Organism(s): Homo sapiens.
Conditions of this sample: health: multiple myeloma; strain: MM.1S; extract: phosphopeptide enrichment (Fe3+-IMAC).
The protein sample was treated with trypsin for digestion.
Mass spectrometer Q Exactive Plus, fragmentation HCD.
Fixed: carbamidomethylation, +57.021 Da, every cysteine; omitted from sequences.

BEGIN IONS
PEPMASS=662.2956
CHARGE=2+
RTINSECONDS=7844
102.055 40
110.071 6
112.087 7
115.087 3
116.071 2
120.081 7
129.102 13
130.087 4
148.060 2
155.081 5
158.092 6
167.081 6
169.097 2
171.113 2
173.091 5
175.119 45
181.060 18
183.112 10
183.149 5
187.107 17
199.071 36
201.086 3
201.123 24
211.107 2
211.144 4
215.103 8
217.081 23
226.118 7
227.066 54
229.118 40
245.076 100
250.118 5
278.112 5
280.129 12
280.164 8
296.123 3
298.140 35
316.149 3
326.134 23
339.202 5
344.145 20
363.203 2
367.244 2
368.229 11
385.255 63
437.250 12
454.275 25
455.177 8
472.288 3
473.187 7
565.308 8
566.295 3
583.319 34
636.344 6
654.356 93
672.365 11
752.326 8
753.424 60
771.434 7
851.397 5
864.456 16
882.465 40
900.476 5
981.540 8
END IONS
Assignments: y1 = 175.119 | y3 = 385.255 | y6 = 752.326 | y7 = 851.397 | b2 = 245.076 | b3 = 344.145 | b4 = 473.187 | y1-NH3 = 158.092 | y3-H2O = 367.244 | y3-NH3 = 368.229 | y4-H3PO4 = 454.275 | y5-H3PO4 = 583.319 | y6-H3PO4 = 654.356 | y7-H3PO4 = 753.424 | y8-H3PO4 = 882.465 | y9-H3PO4 = 981.540 | b2-H2O = 227.066 | b3-H2O = 326.134 | b4-H2O = 455.177 | a1 = 102.055 | a2 = 217.081 | a3 = 316.149 | internal VA = 171.113 | internal AE-CO = 173.091 | internal PL-CO = 183.149 | internal DV-CO = 187.107 | internal AE = 201.086 | internal VE-CO = 201.123 | internal VE-H2O = 211.107 | internal PL = 211.144 | internal DV = 215.103 | internal VE = 229.118 | Imm-R-NH3 = 112.087
Best match: EDVEVAES[Phospho]PLR (confidence 99%)
Modifications: phosphorylation on S8 | Formula: C52H87N14O24P | Mass error: +0.8 ppm | Cleavages seen: 6 of 10 | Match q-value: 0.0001 | Protein: Nuclear pore complex protein Nup88 (NUP88, Q99567) | Protein positions: 510-520 | Organism: Homo sapiens